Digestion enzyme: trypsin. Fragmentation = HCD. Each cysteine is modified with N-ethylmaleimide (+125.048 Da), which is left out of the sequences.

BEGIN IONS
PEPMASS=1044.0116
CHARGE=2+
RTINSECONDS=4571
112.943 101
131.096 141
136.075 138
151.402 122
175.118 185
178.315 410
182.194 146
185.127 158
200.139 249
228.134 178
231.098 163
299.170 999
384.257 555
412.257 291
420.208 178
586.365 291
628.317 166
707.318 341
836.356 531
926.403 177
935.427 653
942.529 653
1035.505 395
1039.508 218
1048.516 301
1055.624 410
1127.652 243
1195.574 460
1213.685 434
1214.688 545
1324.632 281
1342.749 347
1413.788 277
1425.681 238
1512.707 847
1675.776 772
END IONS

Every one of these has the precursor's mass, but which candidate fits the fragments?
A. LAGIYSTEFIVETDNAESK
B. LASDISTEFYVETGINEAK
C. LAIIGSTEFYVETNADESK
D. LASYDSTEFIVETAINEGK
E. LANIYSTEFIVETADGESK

E, i.e. LANIYSTEFIVETADGESK. b and y ions with a match: 1 for A, 1 for B, 1 for C, 1 for D and 14 for E.

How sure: 0.99
Fragment annotation:
299.170 → b3+
1512.707 → y14+
1675.776 → y15+
935.427 → y9+
384.257 → a4+
836.356 → y8+
1195.574 → y11+
1035.505 → precursor-NH3++
707.318 → y7+
1048.516 → y10+
412.257 → b4+
1324.632 → y12+
200.139 → internal NI-CO
1425.681 → y13+
1039.508 → b9+
228.134 → internal NI
420.208 → y4+
231.098 → internal TE
185.127 → b2+
136.075 → immonium Y